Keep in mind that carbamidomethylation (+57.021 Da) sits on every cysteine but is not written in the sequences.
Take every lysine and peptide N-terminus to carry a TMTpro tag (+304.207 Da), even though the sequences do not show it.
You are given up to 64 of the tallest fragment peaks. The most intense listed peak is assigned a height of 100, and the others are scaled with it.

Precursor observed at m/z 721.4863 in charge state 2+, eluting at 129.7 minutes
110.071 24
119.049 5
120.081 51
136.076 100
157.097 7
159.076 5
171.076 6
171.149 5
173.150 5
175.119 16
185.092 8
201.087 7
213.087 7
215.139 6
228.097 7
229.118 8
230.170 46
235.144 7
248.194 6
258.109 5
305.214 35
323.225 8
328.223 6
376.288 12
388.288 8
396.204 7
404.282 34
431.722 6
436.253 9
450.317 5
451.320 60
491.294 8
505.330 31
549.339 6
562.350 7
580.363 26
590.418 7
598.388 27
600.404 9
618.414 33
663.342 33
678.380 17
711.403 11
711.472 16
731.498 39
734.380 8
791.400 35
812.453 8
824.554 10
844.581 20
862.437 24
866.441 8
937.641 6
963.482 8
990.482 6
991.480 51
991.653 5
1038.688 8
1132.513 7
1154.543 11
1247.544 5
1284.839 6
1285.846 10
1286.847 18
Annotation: 120.08 (Imm-F), 305.21 (tag ion), 328.22 (int. TLL), 376.29 (a1), 404.28 (b1), 451.32 (y1), 505.33 (b2), 590.42 (a3), 598.39 (y2), 600.40 (b3-H2O), 618.41 (b3), 711.47 (y3), 731.50 (b4), 824.55 (y4), 844.58 (b5), 937.64 (y5), 991.65 (b6), 1038.69 (y6)
Possible peptides:
1. VTLLLFK	80%
2. VTLIIFK	15%
These differ only by I and L, which have the same mass.

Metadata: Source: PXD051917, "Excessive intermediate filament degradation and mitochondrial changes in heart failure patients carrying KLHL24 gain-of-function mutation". The biological source of the sample is Homo sapiens. Peptides were generated by digestion with trypsin. The measurements used Orbitrap Exploris 480 as the mass spectrometer and HCD for fragmentation.